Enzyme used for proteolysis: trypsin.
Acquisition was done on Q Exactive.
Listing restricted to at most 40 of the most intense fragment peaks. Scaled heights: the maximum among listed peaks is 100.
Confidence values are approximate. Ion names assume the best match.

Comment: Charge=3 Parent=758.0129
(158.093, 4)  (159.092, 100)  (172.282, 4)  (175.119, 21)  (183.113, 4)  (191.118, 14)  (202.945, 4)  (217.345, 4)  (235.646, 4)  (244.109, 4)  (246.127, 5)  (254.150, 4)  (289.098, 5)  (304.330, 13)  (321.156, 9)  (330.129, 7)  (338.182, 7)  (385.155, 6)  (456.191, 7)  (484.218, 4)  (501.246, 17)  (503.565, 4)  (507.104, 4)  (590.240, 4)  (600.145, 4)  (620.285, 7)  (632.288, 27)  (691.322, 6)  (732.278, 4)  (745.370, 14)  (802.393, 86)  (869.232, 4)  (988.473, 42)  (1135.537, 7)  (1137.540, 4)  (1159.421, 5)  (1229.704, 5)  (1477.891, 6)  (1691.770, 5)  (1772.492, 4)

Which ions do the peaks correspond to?
- 158.09: y1-NH3+
- 159.09: immonium W
- 175.12: y1+
- 191.12: a2+
- 244.11: internal-WG
- 289.10: internal-QC(+57.02)
- 321.16: y2-NH3+
- 330.13: internal-AEE
- 338.18: y2+
- 484.22: y3-NH3+
- 501.25: y3+
- 620.29: b5+
- 632.29: y4+
- 691.32: b6+
- 745.37: y5+
- 802.39: y6+
- 988.47: y7+
- 1135.54: y8+

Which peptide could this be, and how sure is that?
AFQC(+57.02)LAEESTFWGLMYYR (prob. 0.99)

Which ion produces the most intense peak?
m/z 159.092 represents immonium W, namely the immonium ion of tryptophan.